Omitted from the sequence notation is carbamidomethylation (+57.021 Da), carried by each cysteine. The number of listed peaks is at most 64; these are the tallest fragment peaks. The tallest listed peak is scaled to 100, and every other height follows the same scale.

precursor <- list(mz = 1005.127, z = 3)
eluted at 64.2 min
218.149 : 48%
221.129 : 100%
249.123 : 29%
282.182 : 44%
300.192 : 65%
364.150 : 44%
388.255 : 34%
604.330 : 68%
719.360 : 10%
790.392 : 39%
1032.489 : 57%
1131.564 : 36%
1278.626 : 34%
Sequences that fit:
- VVTFDSDTNPECRDVFVNQADSEGIAK - probable, 90%
Modifications: only the fixed ones | Chemical formula: C127H197N35O48S | Bond coverage: 9 of 26 | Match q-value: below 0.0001 | Order taken from the database: V1-T3, F4-V15, N18-Q19, S22-E23, G24-I25, A26-K27
Peaks accounted for:
y2 218.149
y4 388.255
y6 604.330
y7 719.360
y8 790.392
y10 1032.489
y11 1131.564
y12 1278.626
b3 300.192
b3-H2O 282.182
internal TF-CO 221.129
internal TF 249.123
internal TFD 364.150

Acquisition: The analysed material came from Microbacterium sp. Enzyme: trypsin. Spectra from Q Exactive HF.